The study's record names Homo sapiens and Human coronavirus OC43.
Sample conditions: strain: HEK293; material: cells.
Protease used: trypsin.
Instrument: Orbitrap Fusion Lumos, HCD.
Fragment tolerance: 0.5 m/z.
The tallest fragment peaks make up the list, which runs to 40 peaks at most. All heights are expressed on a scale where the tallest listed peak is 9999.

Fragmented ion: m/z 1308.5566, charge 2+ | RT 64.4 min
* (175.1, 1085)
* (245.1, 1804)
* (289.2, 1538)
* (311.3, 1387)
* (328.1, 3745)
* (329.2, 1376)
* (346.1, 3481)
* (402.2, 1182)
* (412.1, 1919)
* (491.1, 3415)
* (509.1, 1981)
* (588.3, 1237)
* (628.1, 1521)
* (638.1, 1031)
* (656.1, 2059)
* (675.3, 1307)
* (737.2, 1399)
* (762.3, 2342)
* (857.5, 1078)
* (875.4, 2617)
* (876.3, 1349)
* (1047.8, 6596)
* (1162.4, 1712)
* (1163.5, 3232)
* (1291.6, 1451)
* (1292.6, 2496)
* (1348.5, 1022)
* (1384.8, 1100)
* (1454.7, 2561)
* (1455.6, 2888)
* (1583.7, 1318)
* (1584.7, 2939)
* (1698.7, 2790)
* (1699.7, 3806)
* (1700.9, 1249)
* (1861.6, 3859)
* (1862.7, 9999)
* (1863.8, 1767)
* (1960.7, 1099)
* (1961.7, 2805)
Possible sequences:
1. DETYFVYDEYEDGDLSSWINR - 0.99
Mods: none | Intensity explained: 61% | Protein: Protein disulfide-isomerase TMX3 (TMX3, Q96JJ7) | Location: 205-225 | Stretches of unproven order: D1-E2, E11-D12, G13-D14
Fragment assignments:
175.1: y1
289.2: y2
402.2: y3
588.3: y4
675.3: y5
762.3: y6
875.4: y7
1047.8: y9
1291.6: y11
1454.7: y12
1583.7: y13
1698.7: y14
1861.6: y15
1960.7: y16
245.1: b2
346.1: b3
509.1: b4
656.1: b5
857.5: y7-H2O
328.1: b3-H2O
491.1: b4-H2O
737.2: b6-H2O
628.1: a5
1162.4: b9 or y10
876.3: y7 isotope
1455.6: y12 isotope